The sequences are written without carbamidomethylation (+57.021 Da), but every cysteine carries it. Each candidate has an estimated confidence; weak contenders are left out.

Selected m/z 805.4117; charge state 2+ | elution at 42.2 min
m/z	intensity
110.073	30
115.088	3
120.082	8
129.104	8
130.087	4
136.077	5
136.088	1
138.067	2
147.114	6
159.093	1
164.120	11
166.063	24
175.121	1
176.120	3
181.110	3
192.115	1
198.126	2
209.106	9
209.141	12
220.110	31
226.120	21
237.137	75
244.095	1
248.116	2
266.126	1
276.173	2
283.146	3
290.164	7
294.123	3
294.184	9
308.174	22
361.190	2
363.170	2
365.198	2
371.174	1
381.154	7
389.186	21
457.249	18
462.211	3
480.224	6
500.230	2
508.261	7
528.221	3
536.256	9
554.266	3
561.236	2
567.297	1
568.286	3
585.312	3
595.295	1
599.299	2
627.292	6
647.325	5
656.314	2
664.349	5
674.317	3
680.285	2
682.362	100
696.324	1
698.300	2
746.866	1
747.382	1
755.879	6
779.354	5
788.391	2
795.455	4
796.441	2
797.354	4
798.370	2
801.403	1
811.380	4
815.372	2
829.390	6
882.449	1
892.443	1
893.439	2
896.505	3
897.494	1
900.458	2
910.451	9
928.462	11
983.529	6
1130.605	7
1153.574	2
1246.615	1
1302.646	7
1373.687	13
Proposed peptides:
  VHAGN[+0.9840]FSTIPQYFK	high, 99%
PTMs: deamidation on N5
Monoisotopic mass: 1608.7936 Da
Error: +9.4 ppm
Explained intensity: 74%
Backbone bonds with an ion: 12 of 13
From protein: Iduronate 2-sulfatase (IDS, P22304)
Taxon: Homo sapiens
Residues whose order the peaks leave open: S7-T8
Fragment matches: 147.114 is y1 +K, 294.184 is y2 +F, 457.249 is y3 +Y, 585.312 is y4 +Q, 682.362 is y5 +P, 795.455 is y6 +I, 983.529 is y8 +ST, 1130.605 is y9 +F, 1302.646 is y11 +GN[+0.9840], 1373.687 is y12 +A, 755.879 is y13^2 +H, 237.137 is b2 +VH, 308.174 is b3 +A, 365.198 is b4 +G, 480.224 is b5 +N[+0.9840], 627.292 is b6 +F, 815.372 is b8 +ST, 928.462 is b9 +I, 1153.574 is b11 +PQ, 129.104 is y1-18, 130.087 is y1-17, 276.173 is y2-18, 567.297 is y4-18, 568.286 is y4-17, 746.866 is y13-18^2, 290.164 is b3-18, 462.211 is b5-18, 910.451 is b9-18, 209.141 is a2, 599.299 is a6, 181.110 is HA-28 internal, 198.126 is PQ-28 internal, 209.106 is HA internal, 226.120 is PQ internal, 244.095 is AGN[+0.9840] internal, 266.126 is HAG internal, 381.154 is HAGN[+0.9840] internal, 389.186 is PQY internal, 536.256 is PQYF internal, 110.073 is Imm-H, 120.082 is Imm-F, 136.077 is Imm-Y

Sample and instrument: The sample derives from Homo sapiens. Digest: trypsin. Fragmentation used: HCD.